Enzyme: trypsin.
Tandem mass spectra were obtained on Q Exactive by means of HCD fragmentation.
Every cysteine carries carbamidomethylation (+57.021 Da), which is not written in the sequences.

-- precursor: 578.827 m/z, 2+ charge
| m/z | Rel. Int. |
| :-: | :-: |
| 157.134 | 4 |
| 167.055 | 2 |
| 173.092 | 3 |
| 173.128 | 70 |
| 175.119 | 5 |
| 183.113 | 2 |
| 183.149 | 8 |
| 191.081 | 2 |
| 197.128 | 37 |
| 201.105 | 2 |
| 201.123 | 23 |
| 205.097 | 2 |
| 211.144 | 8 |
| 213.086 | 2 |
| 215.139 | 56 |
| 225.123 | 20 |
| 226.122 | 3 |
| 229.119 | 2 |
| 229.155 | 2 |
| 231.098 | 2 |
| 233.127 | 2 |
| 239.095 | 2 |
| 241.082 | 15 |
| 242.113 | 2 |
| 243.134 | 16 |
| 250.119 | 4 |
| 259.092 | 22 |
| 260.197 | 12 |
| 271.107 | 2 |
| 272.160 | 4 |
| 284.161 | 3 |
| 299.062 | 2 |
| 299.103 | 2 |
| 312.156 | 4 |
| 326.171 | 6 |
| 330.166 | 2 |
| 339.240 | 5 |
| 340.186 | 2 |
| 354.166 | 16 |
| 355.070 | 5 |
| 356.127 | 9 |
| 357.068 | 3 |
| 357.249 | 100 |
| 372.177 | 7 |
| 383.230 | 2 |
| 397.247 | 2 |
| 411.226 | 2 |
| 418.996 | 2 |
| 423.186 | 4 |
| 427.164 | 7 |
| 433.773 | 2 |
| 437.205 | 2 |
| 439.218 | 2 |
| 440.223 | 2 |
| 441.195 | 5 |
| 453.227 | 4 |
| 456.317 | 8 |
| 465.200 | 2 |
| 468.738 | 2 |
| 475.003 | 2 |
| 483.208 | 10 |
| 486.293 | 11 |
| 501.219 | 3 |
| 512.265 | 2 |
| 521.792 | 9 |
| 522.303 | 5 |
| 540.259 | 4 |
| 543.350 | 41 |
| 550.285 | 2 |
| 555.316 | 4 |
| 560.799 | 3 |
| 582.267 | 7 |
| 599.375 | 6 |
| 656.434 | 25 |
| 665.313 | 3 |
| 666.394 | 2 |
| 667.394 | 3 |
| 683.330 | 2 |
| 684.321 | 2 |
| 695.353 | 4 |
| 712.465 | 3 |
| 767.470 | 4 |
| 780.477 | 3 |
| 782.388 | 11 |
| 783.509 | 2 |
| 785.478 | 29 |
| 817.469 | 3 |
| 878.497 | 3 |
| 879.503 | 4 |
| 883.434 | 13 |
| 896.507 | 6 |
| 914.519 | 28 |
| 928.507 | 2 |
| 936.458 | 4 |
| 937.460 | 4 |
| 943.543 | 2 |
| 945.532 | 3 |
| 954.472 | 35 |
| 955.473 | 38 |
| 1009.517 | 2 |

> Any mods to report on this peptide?
No modification to report.

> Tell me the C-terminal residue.
Lysine, written K.

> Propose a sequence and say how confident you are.
1) ELEEISVPLK, 0.99

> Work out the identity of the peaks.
[(357.249, "y3"), (215.139, "a2"), (543.350, "y5"), (197.128, "internal VP"), (785.478, "y7"), (914.519, "y8"), (656.434, "y6"), (259.092, "internal EE"), (225.123, "b2-H2O"), (243.134, "b2"), (354.166, "b3-H2O"), (241.082, "internal EE-H2O"), (260.197, "y2"), (782.388, "b7-H2O"), (483.208, "b4-H2O"), (456.317, "y4"), (211.144, "internal PL"), (183.149, "internal PL-CO"), (372.177, "b3"), (896.507, "y8-H2O"), (339.240, "y3-H2O"), (767.470, "y7-H2O"), (312.156, "internal EIS-H2O"), (284.161, "internal SVP"), (501.219, "b4"), (231.098, "internal EE-CO"), (330.166, "internal EIS"), (683.330, "b6-H2O"), (397.247, "internal ISVP")]
Another precursor seems to contribute: TVATSIEMFR, 2+, precursor 577.80. Ions: y1 175.119, b2 201.123, b3 272.160, y3 453.227, y4 582.267, y5 695.353, y7 883.434, y8 954.472